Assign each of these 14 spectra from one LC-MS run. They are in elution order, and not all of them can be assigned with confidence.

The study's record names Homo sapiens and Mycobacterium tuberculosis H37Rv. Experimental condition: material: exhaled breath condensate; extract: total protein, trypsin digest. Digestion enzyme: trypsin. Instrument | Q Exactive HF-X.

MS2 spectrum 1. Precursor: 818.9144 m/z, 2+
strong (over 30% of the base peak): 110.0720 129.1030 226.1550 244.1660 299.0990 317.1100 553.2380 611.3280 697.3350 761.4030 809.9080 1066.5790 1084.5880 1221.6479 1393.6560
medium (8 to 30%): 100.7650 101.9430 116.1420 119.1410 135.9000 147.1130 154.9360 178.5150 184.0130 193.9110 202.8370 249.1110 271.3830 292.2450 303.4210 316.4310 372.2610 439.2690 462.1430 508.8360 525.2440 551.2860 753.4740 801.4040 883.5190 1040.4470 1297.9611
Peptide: DNSVHW[Oxidation]ERPQKPK, 75%
Annotated peaks: 147.11 y1; 244.17 y2; 372.26 y3; 753.47 y6; 1084.59 y8; 1221.65 y9; 611.33 y9²⁺; 761.40 y12²⁺; 317.11 b3; 553.24 b5; 1040.45 b8; 1393.66 b11; 697.34 b11²⁺; 129.10 y1-H2O; 226.16 y2-H2O; 1066.58 y8-H2O; 299.10 b3-H2O; 525.24 a5; 809.91 prec-H2O²⁺; 110.07 imm. H

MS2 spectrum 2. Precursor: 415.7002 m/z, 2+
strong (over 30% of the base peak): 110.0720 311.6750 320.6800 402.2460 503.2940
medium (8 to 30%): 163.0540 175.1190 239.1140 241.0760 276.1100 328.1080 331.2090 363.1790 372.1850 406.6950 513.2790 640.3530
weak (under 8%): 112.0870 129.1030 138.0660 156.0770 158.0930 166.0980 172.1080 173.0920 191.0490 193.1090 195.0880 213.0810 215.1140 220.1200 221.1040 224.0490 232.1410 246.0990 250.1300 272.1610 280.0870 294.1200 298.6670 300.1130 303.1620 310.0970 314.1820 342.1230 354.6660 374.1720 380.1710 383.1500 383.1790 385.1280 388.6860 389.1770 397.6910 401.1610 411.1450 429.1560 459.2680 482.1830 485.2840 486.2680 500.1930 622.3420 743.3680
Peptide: SCHTAVGR, 99%
Modifications: none
Error: -0.8 ppm
Share of listed intensity explained: 87%
Annotated peaks: 175.12 y1; 232.14 y2; 331.21 y3; 402.25 y4; 503.29 y5; 640.35 y6; 320.68 y6²⁺; 743.37 y7; 372.19 y7²⁺; 191.05 b2; 328.11 b3; 429.16 b4; 500.19 b5; 158.09 y1-NH3; 215.11 y2-NH3; 314.18 y3-NH3; 485.28 y5-H2O; 486.27 y5-NH3; 622.34 y6-H2O; 311.68 y6-H2O²⁺; 363.18 y7-H2O²⁺; 310.10 b3-H2O; 411.15 b4-H2O; 482.18 b5-H2O; 163.05 a2; 300.11 a3; 401.16 a4; 406.70 prec-H2O²⁺; 173.09 TA internal; 213.08 CH-CO internal; 221.10 HT-H2O internal; 239.11 HT internal; 241.08 CH internal; 272.16 TAV internal; 342.12 CHT internal; 110.07 imm. H; 112.09 imm. R-NH3

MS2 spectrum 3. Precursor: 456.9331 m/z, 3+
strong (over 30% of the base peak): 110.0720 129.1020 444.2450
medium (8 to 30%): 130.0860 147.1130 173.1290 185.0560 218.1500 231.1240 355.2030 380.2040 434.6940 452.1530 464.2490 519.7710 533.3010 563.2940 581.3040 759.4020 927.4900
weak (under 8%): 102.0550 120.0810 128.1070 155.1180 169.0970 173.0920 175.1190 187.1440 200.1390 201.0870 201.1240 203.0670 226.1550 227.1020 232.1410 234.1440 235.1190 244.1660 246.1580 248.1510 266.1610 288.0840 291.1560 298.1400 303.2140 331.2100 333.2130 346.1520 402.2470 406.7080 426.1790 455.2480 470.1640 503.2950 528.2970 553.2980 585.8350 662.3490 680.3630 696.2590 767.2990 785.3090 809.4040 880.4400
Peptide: VTIKPAPETEKR, 99%
Modifications: none
Error: +0.2 ppm
Share of listed intensity explained: 19%
Annotated peaks: 175.12 y1; 303.21 y2; 533.30 y4; 662.35 y5; 759.40 y6; 380.20 y6²⁺; 927.49 y8; 464.25 y8²⁺; 528.30 y9²⁺; 201.12 b2; 455.25 y8-H2O²⁺; 173.13 a2; 102.06 imm. E

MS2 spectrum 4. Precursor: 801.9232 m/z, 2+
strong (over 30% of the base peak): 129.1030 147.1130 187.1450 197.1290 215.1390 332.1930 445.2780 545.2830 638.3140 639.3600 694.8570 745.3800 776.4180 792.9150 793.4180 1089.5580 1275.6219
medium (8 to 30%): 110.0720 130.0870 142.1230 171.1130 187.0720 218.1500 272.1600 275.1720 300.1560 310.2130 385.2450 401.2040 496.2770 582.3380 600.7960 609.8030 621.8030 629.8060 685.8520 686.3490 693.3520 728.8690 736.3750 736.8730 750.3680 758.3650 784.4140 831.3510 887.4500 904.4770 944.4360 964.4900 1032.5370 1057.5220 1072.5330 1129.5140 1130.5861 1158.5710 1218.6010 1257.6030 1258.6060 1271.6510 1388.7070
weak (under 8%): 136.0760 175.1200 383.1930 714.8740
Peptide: LTIGEGQQHH[Carbamidomethyl]LGGAK, 70%
Annotated peaks: 147.11 y1; 218.15 y2; 275.17 y3; 332.19 y4; 445.28 y5; 639.36 y6; 776.42 y7; 904.48 y8; 1032.54 y9; 1089.56 y10; 545.28 y10²⁺; 1218.60 y11; 609.80 y11²⁺; 1275.62 y12; 638.31 y12²⁺; 1388.71 y13; 694.86 y13²⁺; 745.38 y14²⁺; 215.14 b2; 385.25 b4; 964.49 b9; 1158.57 b10; 1271.65 b11; 693.35 b13²⁺; 728.87 b14²⁺; 129.10 y1-H2O; 130.09 y1-NH3; 887.45 y8-NH3; 1072.53 y10-NH3; 600.80 y11-H2O²⁺; 1257.60 y12-H2O; 1258.61 y12-NH3; 629.81 y12-NH3²⁺; 685.85 y13-H2O²⁺; 686.35 y13-NH3²⁺; 736.38 y14-H2O²⁺; 736.87 y14-NH3²⁺; 197.13 b2-H2O; 310.21 b3-H2O; 496.28 b5-H2O; 187.15 a2; 792.92 prec-H2O²⁺; 171.11 IG internal; 187.07 GE internal; 272.16 TIG internal; 300.16 IGE internal; 401.20 TIGE internal; 110.07 imm. H; 793.42 prec-H2O²⁺ 13C

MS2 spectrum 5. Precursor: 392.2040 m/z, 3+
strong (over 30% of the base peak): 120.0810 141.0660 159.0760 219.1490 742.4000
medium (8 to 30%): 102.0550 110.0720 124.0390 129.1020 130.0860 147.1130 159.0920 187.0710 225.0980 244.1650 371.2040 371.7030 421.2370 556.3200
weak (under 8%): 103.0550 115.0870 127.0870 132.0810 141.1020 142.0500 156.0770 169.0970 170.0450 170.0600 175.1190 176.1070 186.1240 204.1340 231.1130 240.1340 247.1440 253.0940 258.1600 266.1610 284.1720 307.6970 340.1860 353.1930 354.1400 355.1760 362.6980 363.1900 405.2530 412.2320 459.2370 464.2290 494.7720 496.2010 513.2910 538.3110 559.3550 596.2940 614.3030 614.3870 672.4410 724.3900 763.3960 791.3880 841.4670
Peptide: GEFVWK[Carbamidomethyl]SHK, 75%
Annotated peaks: 147.11 y1; 284.17 y2; 371.20 y3; 556.32 y4; 742.40 y5; 371.70 y5²⁺; 841.47 y6; 421.24 y6²⁺; 494.77 y7²⁺; 187.07 b2; 129.10 y1-H2O; 130.09 y1-NH3; 266.16 y2-H2O; 353.19 y3-H2O; 538.31 y4-H2O; 724.39 y5-H2O; 362.70 y5-H2O²⁺; 363.19 y5-NH3²⁺; 412.23 y6-H2O²⁺; 159.08 a2; 219.15 FV-CO internal; 225.10 SH internal; 247.14 FV internal; 459.24 WK[Carbamidomethyl]S internal; 596.29 WK[Carbamidomethyl]SH internal; 102.06 imm. E; 110.07 imm. H; 120.08 imm. F; 159.09 imm. W

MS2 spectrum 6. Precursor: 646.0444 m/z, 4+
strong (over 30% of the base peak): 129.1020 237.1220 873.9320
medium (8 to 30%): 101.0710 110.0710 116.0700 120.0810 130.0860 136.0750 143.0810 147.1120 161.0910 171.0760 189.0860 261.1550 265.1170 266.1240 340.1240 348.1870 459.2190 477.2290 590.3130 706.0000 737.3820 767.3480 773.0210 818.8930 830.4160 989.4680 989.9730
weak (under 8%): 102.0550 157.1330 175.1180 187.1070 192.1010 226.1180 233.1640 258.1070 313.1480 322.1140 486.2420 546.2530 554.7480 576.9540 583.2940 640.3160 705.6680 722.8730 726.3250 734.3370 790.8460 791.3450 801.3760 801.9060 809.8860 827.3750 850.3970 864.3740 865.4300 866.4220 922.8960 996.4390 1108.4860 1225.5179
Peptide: TYSDHPEK[Carbamidomethyl]VNKDDEEFIESNK, 30%; TYSDHPEKVNK[Carbamidomethyl]DDEEFIESNK, 5%
Localization is not certain.
Annotated peaks under the best match: 147.11 y1; 261.16 y2; 348.19 y3; 477.23 y4; 590.31 y5; 737.38 y6; 866.42 y7; 1225.52 y10; 734.34 y12²⁺; 989.47 y16²⁺; 705.67 y17³⁺; 773.02 y19³⁺; 827.38 y20³⁺; 265.12 b2; 922.90 b15²⁺; 996.44 b16²⁺; 129.10 y1-H2O; 130.09 y1-NH3; 459.22 y4-H2O; 1108.49 b18-H2O²⁺; 237.12 a2; 322.11 SDH-H2O internal; 340.12 SDH internal; 102.06 imm. E; 110.07 imm. H; 120.08 imm. F; 136.08 imm. Y; 706.00 y17³⁺ 13C; 989.97 y16²⁺ 13C

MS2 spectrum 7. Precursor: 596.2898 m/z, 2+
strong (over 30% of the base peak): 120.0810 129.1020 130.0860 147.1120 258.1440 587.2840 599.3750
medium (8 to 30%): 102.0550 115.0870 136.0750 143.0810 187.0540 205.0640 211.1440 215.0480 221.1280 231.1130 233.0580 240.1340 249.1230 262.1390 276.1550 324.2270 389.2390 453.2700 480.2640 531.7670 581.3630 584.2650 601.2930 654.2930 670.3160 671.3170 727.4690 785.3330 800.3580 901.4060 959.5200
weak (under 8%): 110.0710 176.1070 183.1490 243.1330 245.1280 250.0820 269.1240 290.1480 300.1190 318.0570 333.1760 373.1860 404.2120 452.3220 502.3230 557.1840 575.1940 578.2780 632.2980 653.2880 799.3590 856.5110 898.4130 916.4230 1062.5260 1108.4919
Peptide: ECCEKPLLEK, 99%
Modifications: none
Error: -2.1 ppm
Share of listed intensity explained: 62%
Annotated peaks: 147.11 y1; 276.16 y2; 389.24 y3; 502.32 y4; 599.38 y5; 727.47 y6; 856.51 y7; 959.52 y8; 480.26 y8²⁺; 1062.53 y9; 531.77 y9²⁺; 233.06 b2; 916.42 b8; 129.10 y1-H2O; 130.09 y1-NH3; 258.14 y2-H2O; 581.36 y5-H2O; 215.05 b2-H2O; 318.06 b3-H2O; 575.19 b5-H2O; 785.33 b7-H2O; 898.41 b8-H2O; 102.06 a1; 205.06 a2; 587.28 prec-H2O²⁺; 183.15 PL-CO internal; 211.14 PL internal; 243.13 LE internal; 324.23 PLL internal; 452.32 KPLL internal; 453.27 PLLE internal

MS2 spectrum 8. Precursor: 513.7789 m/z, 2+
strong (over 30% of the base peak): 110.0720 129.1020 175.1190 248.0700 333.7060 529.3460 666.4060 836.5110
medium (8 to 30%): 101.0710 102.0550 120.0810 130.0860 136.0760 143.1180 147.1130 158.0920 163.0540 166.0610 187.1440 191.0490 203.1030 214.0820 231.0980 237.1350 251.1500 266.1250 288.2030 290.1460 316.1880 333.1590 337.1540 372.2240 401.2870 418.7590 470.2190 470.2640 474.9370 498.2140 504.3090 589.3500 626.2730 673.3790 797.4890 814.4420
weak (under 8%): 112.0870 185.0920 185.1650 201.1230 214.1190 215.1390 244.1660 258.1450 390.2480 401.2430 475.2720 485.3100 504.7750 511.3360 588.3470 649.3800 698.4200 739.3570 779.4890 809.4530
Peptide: SCGLHQLLR, 99%
Modifications: none
Error: -0.8 ppm
Share of listed intensity explained: 62%
Annotated peaks: 175.12 y1; 288.20 y2; 401.29 y3; 529.35 y4; 666.41 y5; 333.71 y5²⁺; 779.49 y6; 390.25 y6²⁺; 836.51 y7; 418.76 y7²⁺; 470.26 y8²⁺; 191.05 b2; 248.07 b3; 498.21 b5; 626.27 b6; 739.36 b7; 158.09 y1-NH3; 511.34 y4-H2O; 649.38 y5-NH3; 163.05 a2; 470.22 a5; 504.78 prec-H2O²⁺; 251.15 LH internal; 266.13 HQ internal; 101.07 imm. Q; 110.07 imm. H; 112.09 imm. R-NH3

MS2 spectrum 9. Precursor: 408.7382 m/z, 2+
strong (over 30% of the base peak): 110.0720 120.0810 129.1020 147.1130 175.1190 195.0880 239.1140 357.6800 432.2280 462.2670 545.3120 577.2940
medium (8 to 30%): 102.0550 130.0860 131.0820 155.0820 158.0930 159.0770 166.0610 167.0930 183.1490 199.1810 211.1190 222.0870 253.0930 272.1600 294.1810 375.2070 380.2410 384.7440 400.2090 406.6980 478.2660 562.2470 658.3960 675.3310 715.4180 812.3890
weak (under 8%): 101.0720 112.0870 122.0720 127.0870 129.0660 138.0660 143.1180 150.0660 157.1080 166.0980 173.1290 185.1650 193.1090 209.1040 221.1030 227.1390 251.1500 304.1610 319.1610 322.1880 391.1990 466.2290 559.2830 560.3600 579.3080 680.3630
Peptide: TGLIGPMK, 99%
Modifications: none
Error: +5.3 ppm
Share of listed intensity explained: 28%
Annotated peaks: 147.11 y1; 375.21 y3; 432.23 y4; 545.31 y5; 658.40 y6; 715.42 y7; 159.08 b2; 272.16 b3; 129.10 y1-H2O; 130.09 y1-NH3; 131.08 a2

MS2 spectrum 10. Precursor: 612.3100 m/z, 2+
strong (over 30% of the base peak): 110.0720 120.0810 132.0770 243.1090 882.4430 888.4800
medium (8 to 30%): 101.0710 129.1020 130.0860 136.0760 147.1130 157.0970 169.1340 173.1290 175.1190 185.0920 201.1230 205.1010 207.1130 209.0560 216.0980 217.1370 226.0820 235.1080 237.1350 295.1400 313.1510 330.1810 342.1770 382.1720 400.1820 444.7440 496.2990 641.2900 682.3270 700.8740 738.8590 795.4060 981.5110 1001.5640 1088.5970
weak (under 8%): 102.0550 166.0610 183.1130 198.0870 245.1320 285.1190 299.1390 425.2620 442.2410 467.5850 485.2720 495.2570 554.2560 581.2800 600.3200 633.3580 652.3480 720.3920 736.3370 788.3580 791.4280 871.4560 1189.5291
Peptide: NQVSLTC[Cysteinyl]LVK, 85%
Modifications: cysteinylation on C7
Error: +0.4 ppm
Share of listed intensity explained: 23%
Annotated peaks: 147.11 y1; 581.28 y4; 682.33 y5; 795.41 y6; 882.44 y7; 981.51 y8; 243.11 b2; 342.18 b3; 129.10 y1-H2O; 130.09 y1-NH3; 226.08 b2-NH3; 101.07 imm. Q

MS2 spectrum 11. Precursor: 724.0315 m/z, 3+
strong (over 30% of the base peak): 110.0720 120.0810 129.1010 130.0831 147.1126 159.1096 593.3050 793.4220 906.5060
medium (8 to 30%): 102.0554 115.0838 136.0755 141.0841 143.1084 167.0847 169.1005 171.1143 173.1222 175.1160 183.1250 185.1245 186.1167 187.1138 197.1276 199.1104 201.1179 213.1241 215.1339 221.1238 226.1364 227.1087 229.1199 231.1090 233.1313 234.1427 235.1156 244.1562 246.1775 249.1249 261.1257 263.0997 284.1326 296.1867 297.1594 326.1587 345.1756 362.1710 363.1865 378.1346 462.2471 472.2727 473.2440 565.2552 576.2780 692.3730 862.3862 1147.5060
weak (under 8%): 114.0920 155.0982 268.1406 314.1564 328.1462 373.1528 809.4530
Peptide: PYPNNFETTTVITVPTGYR, 90%
Modifications: none
Error: -0.7 ppm
Share of listed intensity explained: 34%
Annotated peaks: 175.12 y1; 593.31 y5; 297.16 y5²⁺; 692.37 y6; 793.42 y7; 906.51 y8; 261.13 b2; 862.39 b7; 576.28 y5-NH3; 1147.51 b10-H2O; 233.13 a2; 102.06 imm. E; 120.08 imm. F; 136.08 imm. Y

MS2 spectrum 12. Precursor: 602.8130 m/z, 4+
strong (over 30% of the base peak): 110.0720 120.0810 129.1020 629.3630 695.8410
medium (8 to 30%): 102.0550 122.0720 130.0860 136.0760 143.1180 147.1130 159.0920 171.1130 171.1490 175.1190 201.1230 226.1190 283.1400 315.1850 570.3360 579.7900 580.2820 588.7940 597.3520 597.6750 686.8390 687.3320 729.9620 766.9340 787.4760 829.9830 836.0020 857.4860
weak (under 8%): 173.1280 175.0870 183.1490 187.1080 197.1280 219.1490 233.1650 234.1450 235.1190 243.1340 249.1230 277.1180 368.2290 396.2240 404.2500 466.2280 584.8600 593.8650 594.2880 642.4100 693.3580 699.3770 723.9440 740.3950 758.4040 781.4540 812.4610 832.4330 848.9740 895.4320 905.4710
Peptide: QLVH[Carbamidomethyl]HFEIDVDIFEPQGISK, 15%; QLVHH[Carbamidomethyl]FEIDVDIFEPQGISK, 15%
Localization is not certain.
Annotated peaks under the best match: 147.11 y1; 234.15 y2; 404.25 y4; 629.36 y6; 315.19 y6²⁺; 758.40 y7; 905.47 y8; 588.79 b9²⁺; 695.84 b11²⁺; 129.10 y1-H2O; 130.09 y1-NH3; 740.40 y7-H2O; 466.23 b7-NH3²⁺; 579.79 b9-H2O²⁺; 580.28 b9-NH3²⁺; 686.84 b11-H2O²⁺; 687.33 b11-NH3²⁺; 143.12 GI-CO internal; 171.11 GI internal; 173.13 IS-CO internal; 201.12 IS internal; 226.12 PQ internal; 243.13 EI internal; 249.12 FE-CO internal; 277.12 FE internal; 283.14 PQG internal; 396.22 PQGI internal; 102.06 imm. E; 110.07 imm. H; 120.08 imm. F

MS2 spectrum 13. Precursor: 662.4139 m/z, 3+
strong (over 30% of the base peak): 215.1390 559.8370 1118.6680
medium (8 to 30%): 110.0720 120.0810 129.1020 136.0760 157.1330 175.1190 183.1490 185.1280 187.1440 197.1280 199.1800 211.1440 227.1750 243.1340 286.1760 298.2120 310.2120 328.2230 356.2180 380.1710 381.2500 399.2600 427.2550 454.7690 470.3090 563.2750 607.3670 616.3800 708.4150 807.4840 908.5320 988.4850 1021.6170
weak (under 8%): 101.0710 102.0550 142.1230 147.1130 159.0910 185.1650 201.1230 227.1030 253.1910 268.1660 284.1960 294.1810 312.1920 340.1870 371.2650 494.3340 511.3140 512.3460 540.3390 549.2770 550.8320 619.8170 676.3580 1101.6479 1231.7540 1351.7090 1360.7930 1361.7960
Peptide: ITIALLEIPLTVTHPVVR, 99%
Modifications: none
Error: +5.7 ppm
Share of listed intensity explained: 83%
Annotated peaks: 175.12 y1; 470.31 y4; 607.37 y5; 708.42 y6; 807.48 y7; 908.53 y8; 454.77 y8²⁺; 1021.62 y9; 511.31 y9²⁺; 1118.67 y10; 559.84 y10²⁺; 1231.75 y11; 616.38 y11²⁺; 1360.79 y12; 215.14 b2; 328.22 b3; 399.26 b4; 512.35 b5; 1101.65 y10-NH3; 550.83 y10-H2O²⁺; 197.13 b2-H2O; 310.21 b3-H2O; 381.25 b4-H2O; 494.33 b5-H2O; 187.14 a2; 371.27 a4; 157.13 IA-CO internal; 183.15 IP-CO internal; 185.13 IA internal; 199.18 LL-CO internal; 201.12 TV internal; 211.14 IP internal; 227.18 LL internal; 243.13 LE internal; 268.17 TIA-H2O internal; 286.18 TIA internal; 294.18 PLT-H2O internal; 298.21 IAL internal; 312.19 PLT internal; 340.19 EIP internal; 356.22 LLE internal; 427.26 ALLE internal; 102.06 imm. E; 110.07 imm. H; 1361.80 y12 13C

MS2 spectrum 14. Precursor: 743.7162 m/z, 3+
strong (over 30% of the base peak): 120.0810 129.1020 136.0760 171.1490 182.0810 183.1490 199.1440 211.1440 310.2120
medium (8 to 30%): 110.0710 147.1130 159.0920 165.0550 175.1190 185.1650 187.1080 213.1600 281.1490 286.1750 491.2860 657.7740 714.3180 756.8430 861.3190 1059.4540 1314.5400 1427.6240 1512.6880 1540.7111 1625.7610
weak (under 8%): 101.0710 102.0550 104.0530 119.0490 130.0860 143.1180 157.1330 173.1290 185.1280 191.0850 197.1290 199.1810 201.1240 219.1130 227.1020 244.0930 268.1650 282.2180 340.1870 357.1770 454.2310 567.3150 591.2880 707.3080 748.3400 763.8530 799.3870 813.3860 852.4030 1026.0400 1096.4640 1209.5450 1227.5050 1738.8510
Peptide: VVSMDENFHPLNELIPLVY, 90%
Modifications: none
Error: +3.6 ppm
Share of listed intensity explained: 69%
Annotated peaks: 182.08 y1; 281.15 y2; 491.29 y4; 199.14 b2; 286.18 b3; 1059.45 b9; 1512.69 b13; 756.84 b13²⁺; 1625.76 b14; 813.39 b14²⁺; 1738.85 b15; 268.17 b3-H2O; 171.15 a2; 183.15 PL-CO internal; 185.17 LV-CO internal; 187.11 VS internal; 211.14 PL internal; 213.16 LV internal; 244.09 EN internal; 310.21 PLV internal; 357.18 LNE internal; 454.23 PLNE internal; 567.32 PLNEL internal; 102.06 imm. E; 104.05 imm. M; 110.07 imm. H; 120.08 imm. F; 136.08 imm. Y